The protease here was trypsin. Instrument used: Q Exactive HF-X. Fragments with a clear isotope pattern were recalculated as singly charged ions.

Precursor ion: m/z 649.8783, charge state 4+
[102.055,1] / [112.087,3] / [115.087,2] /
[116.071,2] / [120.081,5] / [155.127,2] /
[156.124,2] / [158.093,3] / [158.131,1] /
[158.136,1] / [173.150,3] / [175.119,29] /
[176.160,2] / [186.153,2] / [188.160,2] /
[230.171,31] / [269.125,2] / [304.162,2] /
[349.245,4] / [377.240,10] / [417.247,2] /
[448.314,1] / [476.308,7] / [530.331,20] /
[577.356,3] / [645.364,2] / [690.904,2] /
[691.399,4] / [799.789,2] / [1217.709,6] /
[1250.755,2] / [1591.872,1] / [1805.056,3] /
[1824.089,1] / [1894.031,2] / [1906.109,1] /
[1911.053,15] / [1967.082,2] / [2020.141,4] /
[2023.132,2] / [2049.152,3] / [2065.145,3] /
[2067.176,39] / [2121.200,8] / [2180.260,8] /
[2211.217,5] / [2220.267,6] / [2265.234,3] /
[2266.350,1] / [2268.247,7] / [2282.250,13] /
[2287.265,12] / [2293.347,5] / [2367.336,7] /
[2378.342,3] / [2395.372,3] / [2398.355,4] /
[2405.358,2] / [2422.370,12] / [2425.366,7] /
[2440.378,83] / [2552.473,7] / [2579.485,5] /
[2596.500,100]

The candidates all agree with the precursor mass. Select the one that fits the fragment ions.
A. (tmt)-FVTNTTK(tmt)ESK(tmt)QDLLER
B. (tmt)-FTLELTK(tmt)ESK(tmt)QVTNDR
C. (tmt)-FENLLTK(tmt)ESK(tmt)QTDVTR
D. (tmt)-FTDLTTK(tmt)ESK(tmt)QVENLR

Answer: A

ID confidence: 99%
Annotation: 175.12 -> y1; 304.16 -> y2; 417.25 -> y3; 530.33 -> y4; 645.36 -> y5; 1217.71 -> y8; 1805.06 -> y11; 1906.11 -> y12; 2020.14 -> y13; 2121.20 -> y14; 2220.27 -> y15; 377.24 -> b1; 476.31 -> b2; 577.36 -> b3; 691.40 -> b4; 1250.76 -> b7; 1824.09 -> b10; 2067.18 -> b12; 2180.26 -> b13; 2293.35 -> b14; 2422.37 -> b15; 158.09 -> y1-NH3; 2049.15 -> b12-H2O; 2405.36 -> b15-NH3; 349.25 -> a1; 448.31 -> a2; 2596.50 -> precursor; 102.06 -> immonium E; 112.09 -> immonium R-NH3; 120.08 -> immonium F; 230.17 -> cleaved tag